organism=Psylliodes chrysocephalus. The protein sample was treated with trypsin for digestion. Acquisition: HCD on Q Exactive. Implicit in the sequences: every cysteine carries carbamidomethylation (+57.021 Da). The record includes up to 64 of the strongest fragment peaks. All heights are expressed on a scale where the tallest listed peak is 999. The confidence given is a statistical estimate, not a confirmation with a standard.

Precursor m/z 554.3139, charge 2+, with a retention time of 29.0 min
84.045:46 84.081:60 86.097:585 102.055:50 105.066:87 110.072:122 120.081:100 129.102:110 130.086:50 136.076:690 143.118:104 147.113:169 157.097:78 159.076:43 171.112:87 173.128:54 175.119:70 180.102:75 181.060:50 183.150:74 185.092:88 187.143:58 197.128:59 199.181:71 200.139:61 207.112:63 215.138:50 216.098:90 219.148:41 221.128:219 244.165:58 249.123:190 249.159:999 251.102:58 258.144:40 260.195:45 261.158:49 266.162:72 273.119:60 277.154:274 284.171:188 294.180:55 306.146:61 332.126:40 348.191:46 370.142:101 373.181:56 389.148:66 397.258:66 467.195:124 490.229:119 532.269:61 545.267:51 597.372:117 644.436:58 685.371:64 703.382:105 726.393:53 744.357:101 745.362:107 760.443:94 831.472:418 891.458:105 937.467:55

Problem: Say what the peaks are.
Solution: 147.113 = y1 | 284.171 = y2 | 397.258 = y3 | 597.372 = y5 | 760.443 = y6 | 831.472 = y7 | 277.154 = b2 | 348.191 = b3 | 129.102 = y1-H2O | 130.086 = y1-NH3 | 266.162 = y2-H2O | 249.159 = a2 | 251.102 = internal YS | 84.081 = imm. K-NH3 | 86.097 = imm. L/I | 110.072 = imm. H | 136.076 = imm. Y

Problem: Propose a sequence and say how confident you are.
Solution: {"YIAYSILHK": 0.99}

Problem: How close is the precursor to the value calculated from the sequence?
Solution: m/z calculated: 554.3135. Resulting error: +0.7 ppm.

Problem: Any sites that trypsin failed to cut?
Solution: Zero missed sites.

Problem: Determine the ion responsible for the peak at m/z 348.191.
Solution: m/z: 348.191 | Ion: b3 | Description: the first 3 residues (YIA), charge 1+